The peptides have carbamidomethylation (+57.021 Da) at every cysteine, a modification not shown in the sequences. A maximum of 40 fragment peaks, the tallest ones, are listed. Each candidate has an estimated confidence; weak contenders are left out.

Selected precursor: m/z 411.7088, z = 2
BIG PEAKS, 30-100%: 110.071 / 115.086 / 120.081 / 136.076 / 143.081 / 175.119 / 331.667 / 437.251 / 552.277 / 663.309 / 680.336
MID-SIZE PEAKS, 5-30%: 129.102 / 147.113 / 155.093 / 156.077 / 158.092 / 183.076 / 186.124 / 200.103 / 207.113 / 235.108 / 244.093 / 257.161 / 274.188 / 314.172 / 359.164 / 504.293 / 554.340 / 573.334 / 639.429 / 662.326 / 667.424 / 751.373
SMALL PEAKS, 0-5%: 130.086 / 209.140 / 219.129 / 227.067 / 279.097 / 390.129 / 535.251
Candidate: AAQDYVR (confident)
Modifications: none | Bond coverage: 6 of 6 | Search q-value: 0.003 | Measured neutral mass: 821.403 Da | Order not fixed by the main ion series: none
Annotated peaks:
175.119,y1
274.188,y2
437.251,y3
552.277,y4
680.336,y5
751.373,y6
143.081,b2
158.092,y1-NH3
257.161,y2-NH3
535.251,y4-NH3
662.326,y5-H2O
663.309,y5-NH3
331.667,y5-H2O²⁺
115.086,a2
200.103,internal-AQ
244.093,internal-QD
279.097,internal-DY
136.076,immonium Y

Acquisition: Proteins were proteolysed with trypsin. Mass spectrometer: Orbitrap Exploris 480. Fragmentation method: HCD.